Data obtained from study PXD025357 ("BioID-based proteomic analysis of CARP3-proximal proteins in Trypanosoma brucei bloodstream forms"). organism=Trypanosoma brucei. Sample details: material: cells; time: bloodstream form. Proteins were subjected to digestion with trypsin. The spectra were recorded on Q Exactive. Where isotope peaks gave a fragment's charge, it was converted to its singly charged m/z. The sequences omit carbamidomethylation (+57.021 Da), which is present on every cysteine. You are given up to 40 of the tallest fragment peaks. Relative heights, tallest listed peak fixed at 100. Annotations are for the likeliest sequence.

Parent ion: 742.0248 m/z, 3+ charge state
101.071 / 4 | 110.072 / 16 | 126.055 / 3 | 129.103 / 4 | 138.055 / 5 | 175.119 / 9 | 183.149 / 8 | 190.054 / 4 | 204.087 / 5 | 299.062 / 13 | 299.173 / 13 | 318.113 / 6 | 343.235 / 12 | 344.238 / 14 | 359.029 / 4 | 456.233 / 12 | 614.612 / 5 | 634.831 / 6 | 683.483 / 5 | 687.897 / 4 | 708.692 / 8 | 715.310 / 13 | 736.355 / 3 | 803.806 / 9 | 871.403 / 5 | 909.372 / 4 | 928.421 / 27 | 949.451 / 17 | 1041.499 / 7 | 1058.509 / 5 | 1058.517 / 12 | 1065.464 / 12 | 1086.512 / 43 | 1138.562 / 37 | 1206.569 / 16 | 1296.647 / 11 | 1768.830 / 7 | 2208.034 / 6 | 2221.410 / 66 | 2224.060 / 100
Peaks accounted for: 101.071 [imm(Q)]; 110.072 [imm(H)]; 175.119 [y1]; 456.233 [y4]; 715.310 [y7]; 736.355 [precursor-NH3^3]; 871.403 [y9]; 928.421 [y10]; 949.451 [b10]; 1041.499 [y11]; 1058.517 [a11]; 1086.512 [b11]; 1138.562 [y12]; 1296.647 [b13]; 1768.830 [b19]; 2224.060 [precursor]
Candidate peptides:
* (-17.03)-QPGSGARPTNHPLGGVSGDSGHR | 0.90
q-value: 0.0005; Observed mass: 2223.053 Da; Residues the ladder does not order: Q1-N10, G15-V16, S17-D19, S20-H22